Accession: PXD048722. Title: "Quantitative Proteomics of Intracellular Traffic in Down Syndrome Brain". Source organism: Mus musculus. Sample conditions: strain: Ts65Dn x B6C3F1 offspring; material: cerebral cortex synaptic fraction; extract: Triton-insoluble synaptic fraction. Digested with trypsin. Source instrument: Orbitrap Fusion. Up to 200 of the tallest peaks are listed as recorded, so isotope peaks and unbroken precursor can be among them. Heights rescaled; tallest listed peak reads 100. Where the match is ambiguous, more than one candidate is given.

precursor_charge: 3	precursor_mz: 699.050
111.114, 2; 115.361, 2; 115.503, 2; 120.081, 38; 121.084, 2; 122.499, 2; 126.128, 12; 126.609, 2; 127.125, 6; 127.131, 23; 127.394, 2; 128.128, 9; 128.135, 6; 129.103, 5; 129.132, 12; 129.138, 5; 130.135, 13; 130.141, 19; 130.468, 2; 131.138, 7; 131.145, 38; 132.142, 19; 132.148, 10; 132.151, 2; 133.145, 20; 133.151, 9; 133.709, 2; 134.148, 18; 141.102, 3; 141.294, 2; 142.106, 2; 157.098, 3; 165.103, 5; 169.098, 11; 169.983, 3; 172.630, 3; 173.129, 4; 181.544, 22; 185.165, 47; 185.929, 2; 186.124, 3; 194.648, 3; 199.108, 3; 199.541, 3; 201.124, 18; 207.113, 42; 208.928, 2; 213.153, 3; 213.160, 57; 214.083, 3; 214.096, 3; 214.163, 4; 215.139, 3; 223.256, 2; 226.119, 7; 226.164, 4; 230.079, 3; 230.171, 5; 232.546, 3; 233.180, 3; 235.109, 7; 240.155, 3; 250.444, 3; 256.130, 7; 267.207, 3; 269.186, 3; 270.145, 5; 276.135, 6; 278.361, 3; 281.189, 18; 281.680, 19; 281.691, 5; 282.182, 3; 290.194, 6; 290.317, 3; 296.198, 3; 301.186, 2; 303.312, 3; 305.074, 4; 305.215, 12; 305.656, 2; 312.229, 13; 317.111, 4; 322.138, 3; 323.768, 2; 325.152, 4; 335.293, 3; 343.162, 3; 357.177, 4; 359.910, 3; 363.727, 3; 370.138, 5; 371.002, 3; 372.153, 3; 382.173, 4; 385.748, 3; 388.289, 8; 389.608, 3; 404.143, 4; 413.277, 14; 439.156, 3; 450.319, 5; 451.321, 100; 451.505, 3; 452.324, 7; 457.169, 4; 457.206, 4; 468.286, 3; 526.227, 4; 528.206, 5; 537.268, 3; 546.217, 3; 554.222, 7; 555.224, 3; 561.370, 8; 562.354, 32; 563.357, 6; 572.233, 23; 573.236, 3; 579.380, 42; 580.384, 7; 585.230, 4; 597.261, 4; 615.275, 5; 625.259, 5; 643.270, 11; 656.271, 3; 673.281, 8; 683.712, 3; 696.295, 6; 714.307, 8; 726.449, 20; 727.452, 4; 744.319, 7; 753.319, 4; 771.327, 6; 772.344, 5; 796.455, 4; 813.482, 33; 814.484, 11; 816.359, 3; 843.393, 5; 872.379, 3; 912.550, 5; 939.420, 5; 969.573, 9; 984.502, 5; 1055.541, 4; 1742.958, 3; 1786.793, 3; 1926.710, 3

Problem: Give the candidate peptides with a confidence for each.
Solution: LVVTPASSGGDAAGVSFQK[+304.2071]
Confidence: very high, 99%

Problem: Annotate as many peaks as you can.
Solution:
451.321 y1+ +K[+304.2071]
226.164 y1++
579.380 y2+ +Q
290.194 y2++
726.449 y3+ +F
363.727 y3++
813.482 y4+ +S
912.550 y5+ +V
969.573 y6+ +G
213.160 b2+ +LV
312.229 b3+ +V
413.277 b4+ +T
984.502 b11+
1055.541 b12+ +A
561.370 y2-H2O+
562.354 y2-NH3+
281.680 y2-NH3++
796.455 y4-NH3+
185.165 a2+
129.103 int. GV-CO
141.102 int. PA-CO
157.098 int. GV
169.098 int. PA
173.129 int. VT-CO
199.108 int. TP
201.124 int. VT
207.113 int. SF-CO
230.079 int. GGD
235.109 int. SF
256.130 int. PAS
270.145 int. TPA
276.135 int. FQ
317.111 int. SGGD
343.162 int. PASS
357.177 int. TPAS
457.206 int. PASSGG
120.081 Imm-F
305.215 cleaved tag
126.128 tag reporter
127.125 tag reporter
127.131 tag reporter
128.128 tag reporter
128.135 tag reporter
129.132 tag reporter
129.138 tag reporter
130.135 tag reporter
130.141 tag reporter
131.138 tag reporter
131.145 tag reporter
132.142 tag reporter
132.148 tag reporter
132.151 tag reporter
133.145 tag reporter
133.151 tag reporter
134.148 tag reporter
121.084 Imm-F 13C
214.163 b2+ 13C
282.182 y2-NH3++ 13C
452.324 y1+ 13C
563.357 y2-NH3+ 13C
580.384 y2+ 13C
727.452 y3+ 13C
814.484 y4+ 13C

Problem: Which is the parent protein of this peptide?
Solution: BTB/POZ domain-containing protein 17 (Btbd17, Q9DB72), residues 393 to 411.

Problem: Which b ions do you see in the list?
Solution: b2, b3, b4, b11 and b12.